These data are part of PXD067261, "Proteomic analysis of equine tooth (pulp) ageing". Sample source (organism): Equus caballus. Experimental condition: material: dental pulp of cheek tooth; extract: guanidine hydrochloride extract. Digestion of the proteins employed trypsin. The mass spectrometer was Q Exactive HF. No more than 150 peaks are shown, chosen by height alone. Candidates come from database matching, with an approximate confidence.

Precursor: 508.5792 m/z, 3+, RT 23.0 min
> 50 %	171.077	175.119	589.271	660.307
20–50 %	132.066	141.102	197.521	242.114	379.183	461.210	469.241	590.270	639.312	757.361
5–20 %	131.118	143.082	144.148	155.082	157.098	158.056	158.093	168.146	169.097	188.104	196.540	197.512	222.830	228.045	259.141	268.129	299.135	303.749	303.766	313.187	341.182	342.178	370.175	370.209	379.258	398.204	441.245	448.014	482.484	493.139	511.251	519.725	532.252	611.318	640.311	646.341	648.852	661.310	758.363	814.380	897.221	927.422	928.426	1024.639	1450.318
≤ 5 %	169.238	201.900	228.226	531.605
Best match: GAP[Oxidation]GAVGAP[Oxidation]GPAGANGDR
Confidence in the match: favoured
Close rivals: none close
Fragment annotation: 141.10 [PA-CO internal] | 143.08 [P[Oxidation]G-CO internal] | 155.08 [GP internal] | 157.10 [VG internal] | 158.09 [y1-NH3] | 169.10 [PA internal] | 171.08 [P[Oxidation]G internal] | 175.12 [y1] | 242.11 [b3] | 268.13 [P[Oxidation]GP internal] | 299.14 [b4] | 341.18 [P[Oxidation]GAV internal] | 342.18 [a5] | 370.18 [b5] | 379.18 [y8²⁺] | 398.20 [P[Oxidation]GAVG internal] | 441.25 [a6] | 461.21 [y4] | 469.24 [b6] | 532.25 [y5] | 589.27 [y6] | 590.27 [y6+i] | 660.31 [y7] | 661.31 [y7+i] | 757.36 [y8] | 758.36 [y8+i] | 814.38 [y9] | 927.42 [y10] | 928.43 [y10+i]